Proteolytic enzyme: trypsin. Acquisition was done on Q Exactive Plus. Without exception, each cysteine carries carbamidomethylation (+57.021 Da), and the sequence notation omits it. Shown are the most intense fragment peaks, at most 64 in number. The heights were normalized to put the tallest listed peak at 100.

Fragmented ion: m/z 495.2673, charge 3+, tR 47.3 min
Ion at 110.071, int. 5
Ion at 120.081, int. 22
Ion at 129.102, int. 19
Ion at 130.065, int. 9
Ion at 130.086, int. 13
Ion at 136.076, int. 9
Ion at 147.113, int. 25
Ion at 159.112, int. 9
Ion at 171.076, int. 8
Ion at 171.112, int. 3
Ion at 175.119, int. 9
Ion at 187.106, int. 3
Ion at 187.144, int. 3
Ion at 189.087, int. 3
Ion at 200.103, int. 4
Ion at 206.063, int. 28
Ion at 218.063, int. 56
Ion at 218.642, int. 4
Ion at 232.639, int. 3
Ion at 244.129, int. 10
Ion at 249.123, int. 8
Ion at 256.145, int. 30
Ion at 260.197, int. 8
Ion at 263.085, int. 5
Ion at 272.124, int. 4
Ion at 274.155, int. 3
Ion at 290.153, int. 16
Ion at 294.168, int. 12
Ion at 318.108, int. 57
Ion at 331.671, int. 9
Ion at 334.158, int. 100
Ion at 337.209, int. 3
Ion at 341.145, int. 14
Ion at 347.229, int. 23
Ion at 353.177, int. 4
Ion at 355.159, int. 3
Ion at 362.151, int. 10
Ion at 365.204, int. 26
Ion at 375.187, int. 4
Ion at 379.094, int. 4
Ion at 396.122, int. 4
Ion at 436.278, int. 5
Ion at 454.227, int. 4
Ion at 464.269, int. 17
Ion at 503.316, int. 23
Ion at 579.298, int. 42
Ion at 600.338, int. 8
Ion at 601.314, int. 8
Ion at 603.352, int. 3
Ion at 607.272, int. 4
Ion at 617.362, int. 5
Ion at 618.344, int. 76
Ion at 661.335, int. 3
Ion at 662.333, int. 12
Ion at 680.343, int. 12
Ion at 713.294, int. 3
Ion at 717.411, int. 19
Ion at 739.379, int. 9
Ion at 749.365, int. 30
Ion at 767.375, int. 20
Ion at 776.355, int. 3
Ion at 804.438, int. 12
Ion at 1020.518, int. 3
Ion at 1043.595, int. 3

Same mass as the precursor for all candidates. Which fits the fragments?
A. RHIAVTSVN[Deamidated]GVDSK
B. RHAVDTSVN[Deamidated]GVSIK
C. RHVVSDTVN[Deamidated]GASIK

B
The b and y ions that match come to 3 for A, 16 for B and 4 for C.

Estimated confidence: 0.99
Fragment ions: {"147.11": "y1", "260.20": "y2", "347.23": "y3", "503.32": "y5", "618.34": "y6", "717.41": "y7", "804.44": "y8", "1020.52": "y10", "294.17": "b2", "365.20": "b3", "464.27": "b4", "232.64": "b4^2+", "579.30": "b5", "290.15": "b5^2+", "680.34": "b6", "767.38": "b7", "129.10": "y1-18", "130.09": "y1-17", "600.34": "y6-18", "601.31": "y6-17", "662.33": "b6-18", "331.67": "b6-18^2+", "749.37": "b7-18", "375.19": "b7-18^2+", "337.21": "a3", "436.28": "a4", "739.38": "a7", "159.11": "int. SV-28", "171.08": "int. TS-18", "171.11": "int. AV", "187.11": "int. SV", "189.09": "int. TS", "244.13": "int. GVS", "272.12": "int. VN[Deamidated]G", "110.07": "immonium H"}